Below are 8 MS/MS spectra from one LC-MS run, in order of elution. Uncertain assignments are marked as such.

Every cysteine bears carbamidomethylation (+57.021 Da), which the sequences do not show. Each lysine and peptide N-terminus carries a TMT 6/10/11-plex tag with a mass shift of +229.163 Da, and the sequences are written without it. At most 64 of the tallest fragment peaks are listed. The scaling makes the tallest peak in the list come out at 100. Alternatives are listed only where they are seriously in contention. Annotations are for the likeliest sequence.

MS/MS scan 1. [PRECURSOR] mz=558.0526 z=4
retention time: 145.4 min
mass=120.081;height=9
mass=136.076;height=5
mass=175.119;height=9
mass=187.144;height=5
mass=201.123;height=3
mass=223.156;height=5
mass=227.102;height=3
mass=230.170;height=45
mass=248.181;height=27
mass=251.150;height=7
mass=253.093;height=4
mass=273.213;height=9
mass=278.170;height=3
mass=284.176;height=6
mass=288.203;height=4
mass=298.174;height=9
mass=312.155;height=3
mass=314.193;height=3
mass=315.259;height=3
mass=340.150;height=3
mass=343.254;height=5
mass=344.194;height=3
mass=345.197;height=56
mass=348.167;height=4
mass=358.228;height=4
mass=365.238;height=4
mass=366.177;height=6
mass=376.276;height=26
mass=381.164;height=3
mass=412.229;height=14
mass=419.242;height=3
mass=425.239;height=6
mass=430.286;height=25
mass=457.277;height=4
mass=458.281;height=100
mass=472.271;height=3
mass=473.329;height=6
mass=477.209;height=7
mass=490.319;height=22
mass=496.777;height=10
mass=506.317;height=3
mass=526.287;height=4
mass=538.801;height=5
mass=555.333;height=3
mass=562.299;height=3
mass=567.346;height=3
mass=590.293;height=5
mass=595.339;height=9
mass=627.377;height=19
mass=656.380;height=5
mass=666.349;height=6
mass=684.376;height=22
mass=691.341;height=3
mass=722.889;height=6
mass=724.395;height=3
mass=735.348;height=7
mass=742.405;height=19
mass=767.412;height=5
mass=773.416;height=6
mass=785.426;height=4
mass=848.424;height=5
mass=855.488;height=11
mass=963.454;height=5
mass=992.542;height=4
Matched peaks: 376.276 (y(1)+ +K), 490.319 (y(2)+ +N), 627.377 (y(3)+ +H), 314.193 (y(3)++), 742.405 (y(4)+ +D), 855.488 (y(5)+ +L), 992.542 (y(6)+ +H), 496.777 (y(6)++), 412.229 (y(8)+++ +EL), 666.349 (y(9)++ +N(-nh3)), 722.889 (y(10)++ +L), 773.416 (y(11)++ +T), 345.197 (b(1)+ +D), 458.281 (b(2)+ +L), 555.333 (b(3)+ +P), 684.376 (b(4)+ +E), 785.426 (b(5)+ +T), 724.395 (y(4)-H2O+), 419.242 (y(5)-H2O++), 767.412 (b(5)-H2O+), 430.286 (a(2)+), 656.380 (a(4)+), 223.156 (LH-CO internal), 227.102 (PE internal), 251.150 (LH internal), 253.093 (DH internal), 312.155 (TLN(-nh3) internal), 340.150 (LN(-nh3)E internal), 366.177 (HLD internal), 477.209 (N(-nh3)ELH internal), 230.170 (cleaved tag)
Sequence: DLPETLN(-nh3)ELHLDHNK
Confidence: 70%
Other candidates: something else (30%)

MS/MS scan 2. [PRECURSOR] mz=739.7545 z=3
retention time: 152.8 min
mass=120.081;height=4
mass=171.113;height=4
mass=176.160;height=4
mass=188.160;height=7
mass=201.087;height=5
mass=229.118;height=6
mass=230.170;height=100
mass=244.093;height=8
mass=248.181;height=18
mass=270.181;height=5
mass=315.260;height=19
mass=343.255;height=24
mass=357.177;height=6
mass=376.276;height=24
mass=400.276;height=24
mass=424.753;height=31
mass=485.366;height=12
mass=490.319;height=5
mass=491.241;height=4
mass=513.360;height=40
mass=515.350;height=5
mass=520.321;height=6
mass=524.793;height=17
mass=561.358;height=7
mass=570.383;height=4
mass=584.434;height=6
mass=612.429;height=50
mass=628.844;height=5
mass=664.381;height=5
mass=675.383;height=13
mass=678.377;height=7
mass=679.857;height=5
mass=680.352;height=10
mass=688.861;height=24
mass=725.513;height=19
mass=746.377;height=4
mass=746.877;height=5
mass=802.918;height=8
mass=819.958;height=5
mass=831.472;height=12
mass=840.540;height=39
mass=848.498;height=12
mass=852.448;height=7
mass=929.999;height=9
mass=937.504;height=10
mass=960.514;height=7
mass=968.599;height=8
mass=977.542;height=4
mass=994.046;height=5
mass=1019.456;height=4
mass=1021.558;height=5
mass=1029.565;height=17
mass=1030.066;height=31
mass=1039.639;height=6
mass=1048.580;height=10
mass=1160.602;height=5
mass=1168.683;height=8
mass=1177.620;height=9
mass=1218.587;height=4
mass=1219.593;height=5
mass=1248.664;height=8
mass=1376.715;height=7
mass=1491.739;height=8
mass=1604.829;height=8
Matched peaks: 376.276 (y(1)+ +K), 848.498 (y(5)+), 424.753 (y(5)++), 977.542 (y(6)+ +E), 1048.580 (y(7)+ +A), 524.793 (y(7)++), 1177.620 (y(8)+ +E), 1248.664 (y(9)+ +A), 1376.715 (y(10)+ +Q), 688.861 (y(10)++), 1491.739 (y(11)+ +D), 746.377 (y(11)++), 1604.829 (y(12)+ +L), 802.918 (y(12)++), 852.448 (y(13)++ +V), 937.504 (y(15)++ +GL), 343.255 (b(1)+ +L), 400.276 (b(2)+ +G), 513.360 (b(3)+ +L), 612.429 (b(4)+ +V), 725.513 (b(5)+ +L), 840.540 (b(6)+ +D), 968.599 (b(7)+ +Q), 1039.639 (b(8)+ +A), 1168.683 (b(9)+ +E), 515.350 (y(2)-NH3+), 675.383 (y(3)-NH3+), 831.472 (y(5)-NH3+), 960.514 (y(6)-NH3+), 1160.602 (y(8)-NH3+), 679.857 (y(10)-H2O++), 680.352 (y(10)-NH3++), 315.260 (a(1)+), 485.366 (a(3)+), 584.434 (a(4)+), 171.113 (GL internal), 201.087 (AE internal), 229.118 (LD internal), 244.093 (DQ internal), 270.181 (GLV internal), 357.177 (LDQ internal), 230.170 (cleaved tag), 746.877 (y(11)++ isotope)
Sequence: LGLVLDQAEAEGVCRK as its M+1 isotope
Confidence: 99%
Modifications: only the fixed ones; Formula: C90[13C]8H168N24[15N]2O29S; Calculated monoisotopic mass: 2215.2400 Da; Bonds covered: 12 of 15; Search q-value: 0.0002

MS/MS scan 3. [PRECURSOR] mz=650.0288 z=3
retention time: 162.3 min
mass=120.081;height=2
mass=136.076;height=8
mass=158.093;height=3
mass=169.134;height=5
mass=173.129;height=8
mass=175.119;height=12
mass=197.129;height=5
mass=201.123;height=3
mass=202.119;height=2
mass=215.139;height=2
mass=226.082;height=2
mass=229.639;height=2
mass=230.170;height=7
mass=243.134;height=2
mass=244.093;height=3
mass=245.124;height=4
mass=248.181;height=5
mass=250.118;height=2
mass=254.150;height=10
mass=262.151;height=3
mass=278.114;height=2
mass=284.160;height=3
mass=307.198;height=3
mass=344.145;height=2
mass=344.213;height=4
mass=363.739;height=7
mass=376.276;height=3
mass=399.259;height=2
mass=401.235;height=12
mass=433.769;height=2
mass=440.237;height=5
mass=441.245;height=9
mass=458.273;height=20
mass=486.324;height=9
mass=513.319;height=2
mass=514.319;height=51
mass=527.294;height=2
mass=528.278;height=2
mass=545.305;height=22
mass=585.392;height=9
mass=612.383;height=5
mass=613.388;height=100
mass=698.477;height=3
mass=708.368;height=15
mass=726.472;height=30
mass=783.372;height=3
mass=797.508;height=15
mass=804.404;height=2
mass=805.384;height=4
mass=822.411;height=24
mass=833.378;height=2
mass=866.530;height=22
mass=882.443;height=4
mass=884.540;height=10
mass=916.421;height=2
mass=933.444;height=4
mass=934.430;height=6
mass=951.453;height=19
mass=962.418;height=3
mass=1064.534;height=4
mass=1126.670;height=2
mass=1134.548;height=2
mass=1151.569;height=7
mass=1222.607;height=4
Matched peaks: 175.119 (y(1)+ +R), 262.151 (y(2)+ +S), 458.273 (y(4)+ +PV), 229.639 (y(4)++), 545.305 (y(5)+ +S), 708.368 (y(6)+ +Y), 822.411 (y(7)+ +N), 951.453 (y(8)+ +E), 1064.534 (y(9)+ +L), 1151.569 (y(10)+ +S), 1222.607 (y(11)+ +A), 344.213 (b(1)+ +N), 401.235 (b(2)+ +G), 514.319 (b(3)+ +L), 613.388 (b(4)+ +V), 726.472 (b(5)+ +I), 797.508 (b(6)+ +A), 884.540 (b(7)+ +S), 1126.670 (b(9)+ +LE), 158.093 (y(1)-NH3+), 245.124 (y(2)-NH3+), 441.245 (y(4)-NH3+), 527.294 (y(5)-H2O+), 528.278 (y(5)-NH3+), 804.404 (y(7)-H2O+), 805.384 (y(7)-NH3+), 933.444 (y(8)-H2O+), 934.430 (y(8)-NH3+), 1134.548 (y(10)-NH3+), 866.530 (b(7)-H2O+), 486.324 (a(3)+), 585.392 (a(4)+), 698.477 (a(5)+), 169.134 (PV-CO internal), 173.129 (SL-CO internal), 197.129 (PV internal), 201.123 (SL internal), 215.139 (LE-CO internal), 226.082 (EN-H2O internal), 243.134 (LE internal), 244.093 (EN internal), 250.118 (NY-CO internal), 278.114 (NY internal), 284.160 (SPV internal), 136.076 (immonium Y), 230.170 (cleaved tag)
Sequence: NGLVIASLENYSPVSR
Confidence: 99%
Modifications: only the fixed ones; Formula: C83[13C]4H143N22[15N]O27; Calculated monoisotopic mass: 1947.0628 Da; Precursor error: +0.9 ppm; Bonds covered: 14 of 15; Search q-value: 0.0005

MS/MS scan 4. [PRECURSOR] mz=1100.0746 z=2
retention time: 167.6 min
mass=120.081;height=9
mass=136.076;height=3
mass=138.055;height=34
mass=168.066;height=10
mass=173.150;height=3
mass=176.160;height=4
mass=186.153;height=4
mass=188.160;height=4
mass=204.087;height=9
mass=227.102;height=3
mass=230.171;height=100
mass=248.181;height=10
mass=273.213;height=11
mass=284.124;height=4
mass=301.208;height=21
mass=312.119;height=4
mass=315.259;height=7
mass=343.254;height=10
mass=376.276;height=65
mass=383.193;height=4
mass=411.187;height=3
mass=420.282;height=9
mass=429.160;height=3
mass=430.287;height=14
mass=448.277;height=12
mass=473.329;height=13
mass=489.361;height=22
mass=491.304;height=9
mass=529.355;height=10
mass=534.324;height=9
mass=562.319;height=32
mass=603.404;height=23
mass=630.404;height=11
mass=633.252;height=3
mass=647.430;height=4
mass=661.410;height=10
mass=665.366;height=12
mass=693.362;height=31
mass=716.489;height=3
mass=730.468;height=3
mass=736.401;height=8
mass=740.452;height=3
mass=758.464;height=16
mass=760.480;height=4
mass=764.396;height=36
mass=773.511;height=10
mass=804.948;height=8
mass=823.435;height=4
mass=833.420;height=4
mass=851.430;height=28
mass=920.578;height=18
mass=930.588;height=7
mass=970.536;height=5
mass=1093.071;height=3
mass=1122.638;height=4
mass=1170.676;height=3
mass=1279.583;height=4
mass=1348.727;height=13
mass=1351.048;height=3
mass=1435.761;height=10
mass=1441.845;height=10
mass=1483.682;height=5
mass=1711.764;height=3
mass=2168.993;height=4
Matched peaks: 376.276 (y(1)+ +K), 489.361 (y(2)+ +L), 603.404 (y(3)+ +N), 716.489 (y(4)+ +I), 773.511 (y(5)+ +G), 920.578 (y(6)+ +F), 1122.638 (y(8)+ +SD), 1348.727 (y(10)+ +PE), 1435.761 (y(11)+ +S), 301.208 (b(1)+ +A), 448.277 (b(2)+ +F), 562.319 (b(3)+ +N), 693.362 (b(4)+ +M), 764.396 (b(5)+ +A), 851.430 (b(6)+ +S), 1279.583 (b(10)+), 1483.682 (b(12)+ +FG), 833.420 (b(6)-H2O+), 273.213 (a(1)+), 420.282 (a(2)+), 534.324 (a(3)+), 665.366 (a(4)+), 736.401 (a(5)+), 823.435 (a(6)+), 227.102 (PE internal), 429.160 (PESD internal), 633.252 (PESDFG internal), 120.081 (immonium F), 230.171 (cleaved tag)
Sequence: AFNMASPESDFGINLK
Confidence: 99%
Modifications: only the fixed ones; Formula: C93[13C]8H157N21[15N]2O29S; Calculated monoisotopic mass: 2198.1447 Da; Precursor error: -4.6 ppm; Bonds covered: 13 of 15; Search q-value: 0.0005

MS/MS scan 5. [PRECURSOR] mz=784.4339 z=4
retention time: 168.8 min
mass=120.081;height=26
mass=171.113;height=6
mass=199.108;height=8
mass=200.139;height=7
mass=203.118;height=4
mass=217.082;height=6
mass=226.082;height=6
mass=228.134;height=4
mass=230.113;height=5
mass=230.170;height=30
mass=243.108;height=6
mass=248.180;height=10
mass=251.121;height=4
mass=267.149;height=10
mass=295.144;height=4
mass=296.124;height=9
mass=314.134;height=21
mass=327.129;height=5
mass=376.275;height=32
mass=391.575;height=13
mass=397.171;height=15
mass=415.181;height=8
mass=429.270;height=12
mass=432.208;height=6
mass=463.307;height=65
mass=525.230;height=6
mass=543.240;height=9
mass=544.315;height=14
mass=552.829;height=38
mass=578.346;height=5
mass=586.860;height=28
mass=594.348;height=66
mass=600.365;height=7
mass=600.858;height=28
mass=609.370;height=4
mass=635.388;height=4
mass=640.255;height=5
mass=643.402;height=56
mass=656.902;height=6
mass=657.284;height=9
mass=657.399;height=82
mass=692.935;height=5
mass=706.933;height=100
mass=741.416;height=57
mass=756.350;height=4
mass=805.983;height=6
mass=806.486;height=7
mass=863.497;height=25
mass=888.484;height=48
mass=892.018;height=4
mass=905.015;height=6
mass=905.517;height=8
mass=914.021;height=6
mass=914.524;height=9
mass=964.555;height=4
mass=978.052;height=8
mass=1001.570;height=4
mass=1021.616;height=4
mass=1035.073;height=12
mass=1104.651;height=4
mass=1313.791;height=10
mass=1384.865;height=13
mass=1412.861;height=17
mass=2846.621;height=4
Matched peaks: 376.275 (y(1)+ +K), 463.307 (y(2)+ +S), 594.348 (y(3)+ +M), 741.416 (y(4)+ +F), 888.484 (y(5)+ +F), 1001.570 (y(6)+ +I), 1313.791 (b(9)-CH4SO+), 1412.861 (b(10)-CH4SO+), 296.124 (PTD-H2O internal), 314.134 (PTD internal), 415.181 (PTDT internal), 543.240 (PTDTQ internal), 657.284 (PTDTQN internal), 120.081 (immonium F), 230.170 (cleaved tag)
Sequence: FNRPFLM(ox)IIVPTDTQNIFFMSK as its M+1 isotope
Confidence: 75%
Other candidates: FNRP(ox)FLMIIVPTDTQNIFFMSK as its M+1 isotope (5%); FNRPFLMIIVP(ox)TDTQNIFFMSK as its M+1 isotope (5%); something else (15%)

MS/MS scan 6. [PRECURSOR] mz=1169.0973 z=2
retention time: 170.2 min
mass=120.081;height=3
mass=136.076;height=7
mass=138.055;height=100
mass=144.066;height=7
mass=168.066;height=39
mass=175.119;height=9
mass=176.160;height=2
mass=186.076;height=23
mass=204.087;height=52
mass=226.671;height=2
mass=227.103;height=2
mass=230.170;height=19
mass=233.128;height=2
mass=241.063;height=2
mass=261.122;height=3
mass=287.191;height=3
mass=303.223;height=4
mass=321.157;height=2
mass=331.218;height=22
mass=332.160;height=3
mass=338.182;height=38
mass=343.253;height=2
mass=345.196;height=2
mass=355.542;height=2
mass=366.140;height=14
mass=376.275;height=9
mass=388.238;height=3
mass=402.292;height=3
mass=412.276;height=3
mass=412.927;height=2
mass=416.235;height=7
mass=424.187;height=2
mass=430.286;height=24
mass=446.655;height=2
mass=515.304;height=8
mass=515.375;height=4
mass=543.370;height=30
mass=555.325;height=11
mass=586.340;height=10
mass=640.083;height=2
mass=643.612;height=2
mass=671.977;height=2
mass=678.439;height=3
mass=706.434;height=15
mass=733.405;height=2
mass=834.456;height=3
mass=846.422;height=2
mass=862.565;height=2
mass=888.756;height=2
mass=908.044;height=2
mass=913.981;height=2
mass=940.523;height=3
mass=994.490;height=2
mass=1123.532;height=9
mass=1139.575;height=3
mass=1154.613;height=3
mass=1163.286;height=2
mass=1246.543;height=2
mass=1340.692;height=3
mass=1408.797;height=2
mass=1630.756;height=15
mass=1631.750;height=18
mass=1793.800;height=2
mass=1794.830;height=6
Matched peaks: 175.119 (y(1)+ +R), 338.182 (y(2)+ +Y), 1139.575 (y(9)+), 1630.756 (y(13)+), 331.218 (b(1)+ +T), 430.286 (b(2)+ +V), 543.370 (b(3)+ +L), 706.434 (b(4)+ +Y), 321.157 (y(2)-NH3+), 994.490 (y(16)-H2O++), 412.276 (b(2)-H2O+), 303.223 (a(1)+), 402.292 (a(2)+), 515.375 (a(3)+), 678.439 (a(4)+), 332.160 (APY internal), 424.187 (YPY internal), 136.076 (immonium Y), 230.170 (cleaved tag), 1631.750 (y(13)+ isotope)
Sequence: TVLYPYCAPYALELDYR as its M+1 isotope
Confidence: 90%
Modifications: only the fixed ones; Formula: C107[13C]4H163N22[15N]O30S; Calculated monoisotopic mass: 2335.1761 Da; Bonds covered: 7 of 16; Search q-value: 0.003

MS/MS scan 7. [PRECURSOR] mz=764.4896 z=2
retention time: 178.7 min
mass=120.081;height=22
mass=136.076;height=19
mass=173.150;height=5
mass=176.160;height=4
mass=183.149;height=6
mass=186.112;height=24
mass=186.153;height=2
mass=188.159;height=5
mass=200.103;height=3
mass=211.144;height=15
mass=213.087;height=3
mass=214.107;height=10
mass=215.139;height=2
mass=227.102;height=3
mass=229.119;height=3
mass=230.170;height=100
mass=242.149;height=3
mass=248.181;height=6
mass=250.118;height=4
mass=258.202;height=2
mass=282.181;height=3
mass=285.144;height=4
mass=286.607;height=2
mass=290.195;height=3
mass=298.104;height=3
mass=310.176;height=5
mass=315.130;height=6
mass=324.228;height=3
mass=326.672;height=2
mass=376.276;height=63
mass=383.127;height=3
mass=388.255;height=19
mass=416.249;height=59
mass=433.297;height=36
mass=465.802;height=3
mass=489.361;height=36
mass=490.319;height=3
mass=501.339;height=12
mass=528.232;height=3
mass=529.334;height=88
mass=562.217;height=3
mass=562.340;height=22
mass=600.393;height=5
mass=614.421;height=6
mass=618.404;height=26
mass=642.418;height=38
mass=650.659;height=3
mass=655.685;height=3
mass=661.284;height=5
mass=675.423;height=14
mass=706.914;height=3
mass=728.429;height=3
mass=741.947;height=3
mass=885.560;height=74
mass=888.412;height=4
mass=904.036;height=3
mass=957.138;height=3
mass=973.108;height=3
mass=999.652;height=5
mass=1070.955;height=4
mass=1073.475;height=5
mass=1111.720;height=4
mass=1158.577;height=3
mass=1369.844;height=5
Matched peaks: 376.276 (y(1)+ +K), 433.297 (y(2)+ +G), 562.340 (y(3)+ +E), 675.423 (y(4)+ +L), 885.560 (y(6)+ +PL), 1111.720 (y(8)+ +LI), 416.249 (b(1)+ +W), 529.334 (b(2)+ +L), 642.418 (b(3)+ +I), 388.255 (a(1)+), 501.339 (a(2)+), 614.421 (a(3)+), 183.149 (IP-CO internal), 211.144 (IP internal), 324.228 (LIP internal), 230.170 (cleaved tag)
Sequence: WLIPLLEGK as its M+1 isotope
Confidence: 99%
Modifications: only the fixed ones; Formula: C69[13C]8H125N13[15N]2O16; Calculated monoisotopic mass: 1525.9638 Da; Bonds covered: 7 of 8; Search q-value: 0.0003

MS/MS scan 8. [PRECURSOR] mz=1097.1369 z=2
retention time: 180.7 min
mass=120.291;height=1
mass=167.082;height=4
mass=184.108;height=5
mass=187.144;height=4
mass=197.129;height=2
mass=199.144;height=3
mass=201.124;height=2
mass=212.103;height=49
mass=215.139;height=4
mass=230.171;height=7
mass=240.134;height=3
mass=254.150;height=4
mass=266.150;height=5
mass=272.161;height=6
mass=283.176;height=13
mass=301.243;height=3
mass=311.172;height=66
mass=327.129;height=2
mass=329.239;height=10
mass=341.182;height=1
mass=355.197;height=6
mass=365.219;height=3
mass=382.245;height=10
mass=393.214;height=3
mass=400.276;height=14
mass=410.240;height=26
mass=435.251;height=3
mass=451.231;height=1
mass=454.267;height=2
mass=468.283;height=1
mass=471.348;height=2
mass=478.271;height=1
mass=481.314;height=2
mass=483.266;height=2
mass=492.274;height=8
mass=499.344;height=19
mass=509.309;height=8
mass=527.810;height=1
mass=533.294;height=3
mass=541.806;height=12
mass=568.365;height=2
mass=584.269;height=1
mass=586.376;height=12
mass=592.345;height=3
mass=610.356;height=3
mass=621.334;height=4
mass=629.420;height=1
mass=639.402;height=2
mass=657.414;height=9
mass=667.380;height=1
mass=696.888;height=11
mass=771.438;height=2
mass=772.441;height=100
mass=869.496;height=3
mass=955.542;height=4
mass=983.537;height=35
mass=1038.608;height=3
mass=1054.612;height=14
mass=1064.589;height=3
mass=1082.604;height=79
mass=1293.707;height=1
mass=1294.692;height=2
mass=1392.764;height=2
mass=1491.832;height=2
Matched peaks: 329.239 (b(1)+ +V), 400.276 (b(2)+ +A), 499.344 (b(3)+ +V), 586.376 (b(4)+ +S), 657.414 (b(5)+ +A), 772.441 (b(6)+ +D), 869.496 (b(7)+ +P), 983.537 (b(8)+ +N), 1082.604 (b(9)+ +V), 1293.707 (b(11)+ +PN), 1392.764 (b(12)+ +V), 1491.832 (b(13)+ +V), 568.365 (b(4)-H2O+), 639.402 (b(5)-H2O+), 1064.589 (b(9)-H2O+), 301.243 (a(1)+), 471.348 (a(3)+), 629.420 (a(5)+), 955.542 (a(8)+), 1054.612 (a(9)+), 184.108 (PN-CO internal), 187.144 (LT-CO internal), 197.129 (VP internal), 199.144 (VV internal), 201.124 (VT internal), 212.103 (PN internal), 215.139 (LT internal), 254.150 (TGL-H2O internal), 272.161 (TGL internal), 311.172 (PNV internal), 327.129 (DPN internal), 410.240 (VPNV internal), 509.309 (PNVVV internal), 610.356 (PNVVVT internal), 621.334 (PNVPNV internal), 230.171 (cleaved tag)
Sequence: VAVSADPNVPNVVVTGLTLV
Confidence: 99%
Modifications: only the fixed ones; Formula: C96[13C]4H170N23[15N]O30; Calculated monoisotopic mass: 2192.2619 Da; Precursor error: -1.2 ppm; Bonds covered: 12 of 19; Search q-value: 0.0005

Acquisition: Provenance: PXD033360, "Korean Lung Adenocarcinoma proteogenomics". Source species: Homo sapiens. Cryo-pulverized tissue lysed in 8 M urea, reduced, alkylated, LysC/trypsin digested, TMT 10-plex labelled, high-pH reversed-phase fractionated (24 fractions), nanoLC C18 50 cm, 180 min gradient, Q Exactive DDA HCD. The sample: material: lung tissue; clinical group: never-smoker lung adenocarcinoma without EGFR or ALK alteration; extract: tryptic peptides, high-pH reversed-phase fraction, global proteome; fraction: 8. Proteolysis: trypsin. Acquisition: HCD on Q Exactive.